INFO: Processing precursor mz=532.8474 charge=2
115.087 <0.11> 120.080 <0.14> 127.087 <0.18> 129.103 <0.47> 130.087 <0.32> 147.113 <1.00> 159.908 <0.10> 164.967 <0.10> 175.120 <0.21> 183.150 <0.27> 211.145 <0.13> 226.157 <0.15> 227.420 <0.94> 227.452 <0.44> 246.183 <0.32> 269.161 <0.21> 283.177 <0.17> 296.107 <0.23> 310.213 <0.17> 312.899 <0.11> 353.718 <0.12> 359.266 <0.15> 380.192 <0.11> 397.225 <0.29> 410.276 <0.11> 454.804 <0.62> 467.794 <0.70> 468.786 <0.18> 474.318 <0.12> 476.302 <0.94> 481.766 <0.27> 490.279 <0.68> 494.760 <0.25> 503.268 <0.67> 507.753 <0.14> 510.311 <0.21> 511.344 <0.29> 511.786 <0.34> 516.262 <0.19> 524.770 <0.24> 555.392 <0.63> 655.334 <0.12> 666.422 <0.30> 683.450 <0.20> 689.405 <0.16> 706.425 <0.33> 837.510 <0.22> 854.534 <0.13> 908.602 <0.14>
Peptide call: (carb)-LPKQPVIVK
Estimated probability: 55%
Other contenders: LPK(carb)QPVIVK [35%]
Too few site-determining ions to place the modification firmly.
From protein: Large ribosomal subunit protein uL15 (RPL27A, P46776) | Protein's organism: Homo sapiens
Interpreted peaks (first sequence): y1 147.113; y2 246.183; y3 359.266; y5 555.392; y6 683.450; y8 908.602; y8²⁺ 454.804; b4 510.311; b6 706.425; b6²⁺ 353.718; y1-NH3 130.087; y6-NH3 666.422; b6-NH3 689.405; a1 129.103; a2 226.157; int(PVI) 310.213

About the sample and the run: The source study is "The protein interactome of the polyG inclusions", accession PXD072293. Biological source: Homo sapiens. Recorded for this sample: strain: HEK293T; material: cells; genotype: nuclear polyG-EGFP overexpression; treatment: transfection with polyG-EGFP plasmid; time: 48 hours post transfection; extract: purified sarcosyl-insoluble inclusion fraction. Enzyme: trypsin. Note that the data were acquired on timsTOF Pro with HCD fragmentation.